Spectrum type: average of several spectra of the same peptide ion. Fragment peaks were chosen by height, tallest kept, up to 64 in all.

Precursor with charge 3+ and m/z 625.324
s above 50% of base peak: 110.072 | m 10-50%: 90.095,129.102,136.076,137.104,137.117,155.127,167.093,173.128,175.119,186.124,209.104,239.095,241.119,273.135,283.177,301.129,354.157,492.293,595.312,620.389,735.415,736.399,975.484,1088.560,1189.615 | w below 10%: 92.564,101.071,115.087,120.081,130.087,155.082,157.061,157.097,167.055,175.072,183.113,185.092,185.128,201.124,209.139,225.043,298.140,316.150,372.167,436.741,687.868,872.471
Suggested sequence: LSDSPGKTICHDKAFVR (very high, 99%)
Modifications: none
Elemental formula: C81H132N24O25S
Calculated mass: 1872.9516 Da
Explained intensity: 55%
Cleavages seen: 12 of 16
Organism: Escherichia coli
Stretches of unproven order: L1-S2, G6-K7, A14-V16
Fragment assignments: imm(H) 110.072, y_5 620.389, y_13²⁺ 736.399, y_8 975.484, internal PGK 283.177, y_1 175.119, a_2 173.128, y_10 1189.615, internal GK 186.124, y_4 492.293, y_6 735.415, y_9 1088.560, y_10²⁺ 595.312, internal ICH 354.157, y_12²⁺ 687.868, y_7 872.471, imm(F) 120.081, b_2 201.124, internal SP-CO 157.097, b_3-H2O 298.140, y_7²⁺ 436.741, internal PG 155.082, b_3 316.150, b_2-H2O 183.113, internal SP 185.092

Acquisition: The analysed material came from Escherichia coli. The experiment used HCD for fragmentation.